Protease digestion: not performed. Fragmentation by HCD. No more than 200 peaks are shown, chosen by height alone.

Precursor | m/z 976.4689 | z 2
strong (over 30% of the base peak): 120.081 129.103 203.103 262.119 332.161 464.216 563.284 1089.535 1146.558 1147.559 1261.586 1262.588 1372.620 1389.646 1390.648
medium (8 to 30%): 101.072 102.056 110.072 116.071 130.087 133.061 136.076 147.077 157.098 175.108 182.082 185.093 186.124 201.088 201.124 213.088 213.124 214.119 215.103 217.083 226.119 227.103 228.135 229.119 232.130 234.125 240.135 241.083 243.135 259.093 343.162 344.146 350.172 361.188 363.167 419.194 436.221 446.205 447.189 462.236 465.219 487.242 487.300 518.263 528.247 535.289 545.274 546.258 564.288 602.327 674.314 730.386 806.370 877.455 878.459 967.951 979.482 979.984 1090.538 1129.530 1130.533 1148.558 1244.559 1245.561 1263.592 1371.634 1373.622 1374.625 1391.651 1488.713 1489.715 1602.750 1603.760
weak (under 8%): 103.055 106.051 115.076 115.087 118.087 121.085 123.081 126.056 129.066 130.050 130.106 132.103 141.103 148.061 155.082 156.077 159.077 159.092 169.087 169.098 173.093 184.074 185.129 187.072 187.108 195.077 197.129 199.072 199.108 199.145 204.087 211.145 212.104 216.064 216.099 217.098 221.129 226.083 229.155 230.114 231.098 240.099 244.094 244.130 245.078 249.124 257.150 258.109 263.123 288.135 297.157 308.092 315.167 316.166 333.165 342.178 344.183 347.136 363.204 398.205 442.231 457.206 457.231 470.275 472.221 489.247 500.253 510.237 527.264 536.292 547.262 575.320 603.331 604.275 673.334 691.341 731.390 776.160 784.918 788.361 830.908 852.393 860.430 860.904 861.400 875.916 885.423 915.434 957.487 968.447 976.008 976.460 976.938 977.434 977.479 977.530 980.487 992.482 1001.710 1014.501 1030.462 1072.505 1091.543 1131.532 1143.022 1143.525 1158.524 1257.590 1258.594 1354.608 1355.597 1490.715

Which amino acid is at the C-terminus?
Asparagine (N)

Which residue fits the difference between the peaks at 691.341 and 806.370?
The gap amounts to 115.029; the matching residue is aspartate (D) at residue mass 115.027.

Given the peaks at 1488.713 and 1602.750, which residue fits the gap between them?
With a residue mass of 114.043, asparagine (N) matches the gap of 114.037.

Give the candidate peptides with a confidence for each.
TTFNVQDGPDFQDRVVN (confident, 99%)

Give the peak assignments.
101.072 is imm(Q); 120.081 is imm(F); 121.085 is imm(F) 13C; 133.061 is y1; 155.082 is internal GP; 175.108 is a2; 185.093 is b2-H2O; 199.145 is internal VV; 203.103 is b2; 213.088 is internal PD; 214.119 is y2-H2O; 215.103 is y2-NH3; 216.099 is internal QD-CO; 221.129 is internal TF-CO; 228.135 is internal VQ; 232.130 is y2; 234.125 is internal FN-CO; 244.094 is internal QD; 249.124 is internal TF; 262.119 is internal FN; 263.123 is internal FN 13C; 332.161 is b3-H2O; 333.165 is b3-H2O 13C; 342.178 is internal NVQ; 343.162 is internal VQD; 350.172 is b3; 361.188 is internal FNV; 363.167 is internal TFN; 436.221 is a4; 446.205 is b4-H2O; 447.189 is b4-NH3; 457.206 is internal NVQD; 462.236 is internal TFNV; 464.216 is b4; 465.219 is b4 13C; 470.275 is y4-NH3; 487.300 is y4; 489.247 is internal FNVQ; 535.289 is a5; 536.292 is a5 13C; 545.274 is y9++; 546.258 is b5-NH3; 547.262 is internal FQDR; 563.284 is b5; 564.288 is b5 13C; 602.327 is y5; 603.331 is y5 13C; 673.334 is b6-H2O; 674.314 is b6-NH3; 691.341 is b6; 730.386 is y6; 731.390 is y6 13C; 788.361 is b7-H2O; 806.370 is b7; 852.393 is b15-NH3++; 860.430 is y7-NH3; 860.904 is b15++; 861.400 is b15++ 13C; 877.455 is y7; 878.459 is y7 13C; 967.951 is prec-NH3++; 968.447 is prec-NH3++ 13C; 976.460 is prec++; 992.482 is y8; 1072.505 is y9-NH3; 1089.535 is y9; 1090.538 is y9 13C; 1091.543 is y9 13C2; 1129.530 is y10-NH3; 1130.533 is y10-NH3 13C; 1131.532 is y10-NH3 13C2; 1146.558 is y10; 1147.559 is y10 13C; 1148.558 is y10 13C2; 1244.559 is y11-NH3; 1245.561 is y11-NH3 13C; 1261.586 is y11; 1262.588 is y11 13C; 1263.592 is y11 13C2; 1371.634 is y12-H2O; 1372.620 is y12-NH3; 1373.622 is y12-NH3 13C; 1374.625 is y12-NH3 13C2; 1389.646 is y12; 1390.648 is y12 13C; 1391.651 is y12 13C2; 1488.713 is y13; 1489.715 is y13 13C; 1490.715 is y13 13C2; 1602.750 is y14; 1603.760 is y14 13C

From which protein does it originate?
Thioredoxin, mitochondrial (Txn2, P97493), residues 60 to 76.